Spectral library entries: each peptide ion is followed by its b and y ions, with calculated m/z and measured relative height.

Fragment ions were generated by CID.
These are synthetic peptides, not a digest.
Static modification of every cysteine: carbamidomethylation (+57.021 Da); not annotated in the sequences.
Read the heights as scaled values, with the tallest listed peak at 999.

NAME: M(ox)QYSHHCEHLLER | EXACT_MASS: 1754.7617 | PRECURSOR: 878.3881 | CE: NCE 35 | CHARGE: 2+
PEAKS
276.101 (16) b2; 304.162 (74) y2; 417.246 (184) y3; 439.165 (137) b3; 526.197 (61) b4; 530.330 (180) y4; 545.197 (38) b8²⁺; 547.264 (37) y8²⁺; 615.793 (278) y9²⁺; 659.309 (148) y10²⁺;
663.255 (202) b5; 667.389 (485) y5; 670.269 (23) b10²⁺; 726.811 (25) b11²⁺; 740.841 (317) y11²⁺; 791.332 (34) b12²⁺; 796.431 (322) y6; 800.314 (309) b6; 804.870 (52) y12²⁺; 956.462 (695) y7;
960.345 (81) b7; 1089.388 (246) b8; 1093.521 (999) y8; 1226.447 (110) b9; 1230.580 (258) y9; 1317.612 (246) y10; 1339.531 (118) b10; 1452.615 (28) b11; 1480.675 (28) y11; 1581.657 (185) b12
$$$$

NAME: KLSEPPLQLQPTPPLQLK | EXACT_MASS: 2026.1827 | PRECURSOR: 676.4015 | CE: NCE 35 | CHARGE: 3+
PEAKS
242.186 (34) b2; 260.197 (6) y2; 278.160 (1) b5²⁺; 329.218 (7) b3; 348.226 (58) y6²⁺; 383.229 (6) b7²⁺; 388.255 (5) y3; 398.750 (5) y7²⁺; 447.258 (233) b8²⁺; 447.276 (233) y8²⁺;
458.261 (225) b4; 501.340 (4) y4; 503.800 (156) b9²⁺; 511.306 (41) y9²⁺; 555.314 (11) b5; 567.830 (999) b10²⁺; 567.848 (999) y10²⁺; 598.392 (14) y5; 616.356 (22) b11²⁺; 631.877 (21) y11²⁺;
652.366 (4) b6; 666.880 (107) b12²⁺; 688.419 (2) y12²⁺; 695.445 (159) y6; 736.945 (4) y13²⁺; 765.451 (60) b7; 796.493 (31) y7; 820.475 (6) b15²⁺; 849.993 (7) y15²⁺; 884.504 (28) b16²⁺;
893.509 (990) b8; 893.545 (990) y8; 941.046 (39) b17²⁺; 950.051 (2) y17²⁺; 1006.593 (63) b9; 1021.604 (30) y9; 1134.652 (185) b10; 1134.688 (185) y10; 1231.704 (1) b11; 1332.752 (3) b12
$$$$

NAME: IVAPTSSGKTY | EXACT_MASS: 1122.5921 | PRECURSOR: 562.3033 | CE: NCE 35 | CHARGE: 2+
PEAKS
182.081 (30) y1; 213.160 (357) b2; 278.142 (1) y5²⁺; 283.129 (59) y2; 284.197 (288) b3; 372.182 (9) y7²⁺; 381.250 (10) b4; 420.709 (260) y8²⁺; 421.243 (17) b9²⁺; 456.227 (673) y9²⁺;
468.245 (50) y4; 471.766 (133) b10²⁺; 482.297 (53) b5; 505.761 (22) y10²⁺; 555.277 (38) y5; 569.329 (6) b6; 642.309 (112) y6; 656.361 (20) b7; 713.383 (10) b8; 743.357 (33) y7;
840.410 (999) y8; 841.478 (175) b9; 911.447 (938) y9; 942.525 (110) b10; 1010.515 (22) y10
$$$$

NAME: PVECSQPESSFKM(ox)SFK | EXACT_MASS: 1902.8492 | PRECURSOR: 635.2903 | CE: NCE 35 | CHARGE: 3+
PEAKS
191.110 (1) y3²⁺; 197.128 (30) b2; 294.181 (7) y2; 326.171 (53) b3; 381.213 (18) y3; 402.210 (9) y6²⁺; 445.726 (14) y7²⁺; 486.202 (42) b4; 489.242 (96) y8²⁺; 528.249 (41) y4;
553.763 (72) y9²⁺; 573.234 (71) b5; 602.289 (283) y10²⁺; 656.344 (26) y5; 666.319 (34) y11²⁺; 688.811 (28) b12²⁺; 701.292 (93) b6; 709.835 (118) y12²⁺; 762.329 (22) b13²⁺; 789.850 (253) y13²⁺;
803.412 (25) y6; 805.845 (34) b14²⁺; 854.371 (999) y14²⁺; 879.379 (39) b15²⁺; 890.444 (35) y7; 903.906 (188) y15²⁺; 927.388 (35) b8; 977.476 (42) y8; 1014.420 (4) b9; 1101.452 (2) b10;
1106.519 (12) y9; 1203.571 (44) y10; 1248.520 (2) b11
$$$$

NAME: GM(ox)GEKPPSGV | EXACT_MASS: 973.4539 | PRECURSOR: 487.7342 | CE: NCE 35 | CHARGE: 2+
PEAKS
205.064 (234) b2; 260.115 (1) b5²⁺; 262.086 (29) b3; 262.140 (29) y3; 308.642 (4) b6²⁺; 359.193 (6) y4; 385.706 (12) y8²⁺; 391.128 (144) b4; 400.684 (4) b8²⁺; 429.195 (999) b9²⁺;
456.245 (396) y5; 459.223 (97) y9²⁺; 519.223 (42) b5; 584.340 (175) y6; 713.329 (52) b7; 713.383 (52) y7; 770.404 (765) y8; 800.361 (3) b8; 857.382 (9) b9
$$$$

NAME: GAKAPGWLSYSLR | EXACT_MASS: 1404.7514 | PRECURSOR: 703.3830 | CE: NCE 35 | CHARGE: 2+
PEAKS
257.161 (33) b3; 288.203 (3) y2; 328.198 (324) b4; 334.679 (1) b7²⁺; 369.711 (1) y6²⁺; 375.235 (12) y3; 391.221 (2) b8²⁺; 425.251 (8) b5; 434.737 (1) b9²⁺; 462.751 (1) y7²⁺;
482.272 (7) b6; 491.261 (2) y8²⁺; 538.298 (18) y4; 539.788 (33) y9²⁺; 575.306 (129) y10²⁺; 616.327 (3) b12²⁺; 625.330 (64) y5; 639.354 (124) y11²⁺; 668.352 (27) b7; 674.872 (18) y12²⁺;
738.414 (73) y6; 781.436 (23) b8; 868.468 (10) b9; 924.494 (28) y7; 981.515 (40) y8; 1031.531 (8) b10; 1078.568 (999) y9; 1118.563 (4) b11; 1149.605 (182) y10; 1231.647 (10) b12;
1277.700 (1) y11
$$$$

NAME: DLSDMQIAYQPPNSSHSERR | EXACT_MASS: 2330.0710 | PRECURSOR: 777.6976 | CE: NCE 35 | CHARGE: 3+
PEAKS
229.118 (34) b2; 274.151 (10) y4²⁺; 316.150 (37) b3; 331.220 (16) y2; 342.680 (16) y5²⁺; 386.196 (31) y6²⁺; 429.712 (26) y7²⁺; 431.177 (98) b4; 460.263 (20) y3; 535.260 (73) y9²⁺;
547.295 (21) y4; 562.218 (121) b5; 583.787 (918) y10²⁺; 647.816 (377) y11²⁺; 684.354 (47) y5; 690.276 (166) b6; 729.348 (538) y12²⁺; 764.866 (999) y13²⁺; 771.386 (97) y6; 803.360 (176) b7;
821.408 (737) y14²⁺; 858.418 (25) y7; 874.398 (121) b8; 885.438 (577) y15²⁺; 892.899 (20) b16²⁺; 936.415 (17) b17²⁺; 972.461 (18) y8; 1000.936 (40) b18²⁺; 1008.471 (371) y17²⁺; 1037.461 (361) b9;
1051.987 (859) y18²⁺; 1069.513 (16) y9; 1078.987 (29) b19²⁺; 1108.529 (9) y19²⁺; 1165.519 (190) b10; 1166.566 (123) y10; 1262.572 (12) b11; 1294.625 (16) y11; 1359.625 (5) b12; 1473.668 (3) b13;
1560.700 (2) b14
$$$$

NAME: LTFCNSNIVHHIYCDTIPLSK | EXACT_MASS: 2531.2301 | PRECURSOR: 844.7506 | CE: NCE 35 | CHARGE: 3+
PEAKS
279.186 (2) y5²⁺; 347.229 (4) y3; 362.207 (3) b3; 387.224 (1) y7²⁺; 444.282 (162) y4; 522.238 (11) b4; 557.366 (10) y5; 593.787 (6) b10²⁺; 605.313 (12) y10²⁺; 636.281 (10) b5;
658.413 (68) y6; 662.317 (57) b11²⁺; 673.842 (100) y11²⁺; 723.313 (13) b6; 742.372 (121) y12²⁺; 773.440 (999) y7; 800.390 (89) b13²⁺; 837.356 (4) b7; 880.406 (25) b14²⁺; 905.469 (43) y15²⁺;
933.471 (105) y8; 950.440 (67) b8; 1049.508 (12) b9; 1096.534 (191) y9; 1186.567 (23) b10; 1193.570 (24) b20²⁺; 1210.080 (65) y20²⁺; 1323.626 (9) b11; 1346.677 (25) y11; 1436.710 (9) b12;
1483.736 (12) y12; 1582.805 (3) y13; 1599.774 (3) b13; 1759.804 (1) b14; 1874.831 (14) b15; 1975.879 (1) b16
$$$$

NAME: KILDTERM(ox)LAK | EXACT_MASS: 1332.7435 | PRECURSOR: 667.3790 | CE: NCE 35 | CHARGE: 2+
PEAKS
218.150 (33) y2; 242.186 (23) b2; 286.176 (3) b5²⁺; 331.234 (11) y3; 350.697 (2) b6²⁺; 355.270 (53) b3; 382.210 (10) y6²⁺; 428.748 (14) b7²⁺; 432.734 (29) y7²⁺; 470.297 (266) b4;
478.269 (22) y4; 490.247 (21) y8²⁺; 502.266 (106) b8²⁺; 546.790 (320) y9²⁺; 558.808 (109) b9²⁺; 571.345 (456) b5; 594.326 (561) b10²⁺; 603.332 (999) y10²⁺; 634.370 (375) y5; 700.388 (82) b6;
763.413 (53) y6; 856.489 (45) b7; 864.461 (246) y7; 979.488 (118) y8; 1003.524 (37) b8; 1092.572 (162) y9; 1116.608 (49) b9; 1187.645 (118) b10; 1205.656 (103) y10
$$$$

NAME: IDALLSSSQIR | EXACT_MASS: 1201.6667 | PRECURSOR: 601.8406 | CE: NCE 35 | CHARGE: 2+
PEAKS
175.119 (21) y1; 229.118 (54) b2; 288.203 (96) y2; 295.666 (2) y5²⁺; 300.155 (191) b3; 339.182 (1) y6²⁺; 413.239 (360) b4; 416.262 (78) y3; 452.267 (4) y8²⁺; 487.785 (60) y9²⁺;
503.294 (180) y4; 526.324 (408) b5; 545.299 (13) y10²⁺; 590.326 (254) y5; 613.356 (39) b6; 677.358 (999) y6; 700.388 (54) b7; 787.420 (26) b8; 790.442 (579) y7; 903.526 (87) y8;
915.478 (107) b9; 974.563 (79) y9; 1028.562 (115) b10; 1089.590 (15) y10
$$$$